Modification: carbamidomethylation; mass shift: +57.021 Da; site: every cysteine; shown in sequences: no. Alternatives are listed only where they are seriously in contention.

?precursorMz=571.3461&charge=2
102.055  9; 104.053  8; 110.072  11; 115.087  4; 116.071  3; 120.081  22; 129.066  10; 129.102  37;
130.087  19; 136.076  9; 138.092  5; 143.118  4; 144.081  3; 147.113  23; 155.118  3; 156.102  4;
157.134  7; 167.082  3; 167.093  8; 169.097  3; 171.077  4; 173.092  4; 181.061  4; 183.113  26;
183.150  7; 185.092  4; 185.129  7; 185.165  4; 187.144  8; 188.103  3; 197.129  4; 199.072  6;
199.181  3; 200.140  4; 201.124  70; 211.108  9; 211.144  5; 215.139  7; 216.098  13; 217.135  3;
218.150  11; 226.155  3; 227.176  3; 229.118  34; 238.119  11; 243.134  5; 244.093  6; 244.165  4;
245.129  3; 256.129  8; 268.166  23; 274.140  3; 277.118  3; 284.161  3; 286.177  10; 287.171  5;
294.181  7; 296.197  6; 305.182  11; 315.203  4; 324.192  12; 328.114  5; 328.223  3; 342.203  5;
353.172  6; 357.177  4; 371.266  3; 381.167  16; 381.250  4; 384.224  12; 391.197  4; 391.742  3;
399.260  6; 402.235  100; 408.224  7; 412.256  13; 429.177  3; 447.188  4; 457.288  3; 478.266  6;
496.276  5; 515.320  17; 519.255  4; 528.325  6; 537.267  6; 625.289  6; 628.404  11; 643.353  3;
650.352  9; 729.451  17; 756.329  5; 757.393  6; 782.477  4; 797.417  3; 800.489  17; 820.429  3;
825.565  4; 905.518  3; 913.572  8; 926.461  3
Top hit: EVIATLLPSAK
Confidence: 99%
Elemental formula: C52H92N12O16 | Calculated mass: 1140.6754 Da | Share of listed intensity explained: 63% | Backbone bonds with an ion: 9 of 10 | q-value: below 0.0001 | Organism: Mus musculus
Annotated peaks: 102.055: a1 | 129.102: y1-H2O | 130.087: y1-NH3 | 147.113: y1 | 157.134: internal IA-CO | 167.082: internal PS-H2O | 173.092: internal AT | 183.150: internal LP-CO | 185.092: internal PS | 185.129: internal IA | 187.144: internal TL-CO | 197.129: internal TL-H2O | 199.181: internal LL-CO | 200.140: y2-H2O | 201.124: a2 | 211.108: b2-H2O | 211.144: internal LP | 215.139: internal TL | 218.150: y2 | 227.176: internal LL | 229.118: b2 | 238.119: internal PSA-H2O | 256.129: internal PSA | 268.166: internal IAT-H2O | 286.177: internal IAT | 287.171: y3-H2O | 305.182: y3 | 324.192: b3-H2O | 328.223: internal TLL | 342.203: b3 | 384.224: y4-H2O | 391.742: y8-H2O(2+) | 399.260: internal IATL | 402.235: y4 | 457.288: y9(2+) | 496.276: b5-H2O | 515.320: y5 | 628.404: y6 | 729.451: y7 | 782.477: y8-H2O | 800.489: y8 | 913.572: y9

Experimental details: Sample origin: Mus musculus. Conditions of this sample: fraction: SAX fraction pH 11. Cleaved with trypsin. The fragmentation method was HCD.